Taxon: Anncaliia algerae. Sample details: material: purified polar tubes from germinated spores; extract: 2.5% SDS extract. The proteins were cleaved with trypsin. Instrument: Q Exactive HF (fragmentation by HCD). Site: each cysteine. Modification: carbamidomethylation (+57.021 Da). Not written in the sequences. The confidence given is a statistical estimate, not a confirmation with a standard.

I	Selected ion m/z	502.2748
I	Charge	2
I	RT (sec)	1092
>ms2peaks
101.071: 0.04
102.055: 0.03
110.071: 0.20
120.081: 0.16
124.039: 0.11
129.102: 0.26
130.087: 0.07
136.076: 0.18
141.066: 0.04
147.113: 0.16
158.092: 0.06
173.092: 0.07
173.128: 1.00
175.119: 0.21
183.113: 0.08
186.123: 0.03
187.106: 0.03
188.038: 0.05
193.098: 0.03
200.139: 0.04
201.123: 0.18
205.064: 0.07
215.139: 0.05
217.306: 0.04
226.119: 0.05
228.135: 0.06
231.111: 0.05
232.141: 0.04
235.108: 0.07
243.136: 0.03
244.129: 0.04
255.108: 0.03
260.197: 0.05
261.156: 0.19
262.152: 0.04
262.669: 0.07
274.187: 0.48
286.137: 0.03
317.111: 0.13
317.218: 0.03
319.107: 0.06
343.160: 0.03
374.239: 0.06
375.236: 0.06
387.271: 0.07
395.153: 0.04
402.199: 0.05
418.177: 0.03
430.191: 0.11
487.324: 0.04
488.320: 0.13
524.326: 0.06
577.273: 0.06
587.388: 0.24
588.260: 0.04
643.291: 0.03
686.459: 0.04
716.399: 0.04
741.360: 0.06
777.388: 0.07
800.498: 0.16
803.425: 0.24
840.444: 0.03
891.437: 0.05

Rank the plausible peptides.
SLSNDLINK 99%

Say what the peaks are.
a2 (173.13), y1-H2O (129.10), y7 (803.43), y2 (261.16), b2 (201.12), y1 (147.11), internal SND (317.11), internal LSND (430.19), b2-H2O (183.11), y1-NH3 (130.09), y3 (374.24), b4 (402.20), y6 (716.40), y2-NH3 (244.13), y4 (487.32), internal NDL (343.16)

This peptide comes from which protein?
Uncharacterized protein (H312_01102, A0A059F3G4), residues 12 to 20.

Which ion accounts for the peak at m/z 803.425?
What appears at m/z 803.425 is y7, namely the last 7 residues (SNDLINK), charge 1+.

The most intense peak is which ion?
Identity of m/z 173.128: a2 - the first 2 residues (SL), charge 1+, minus CO.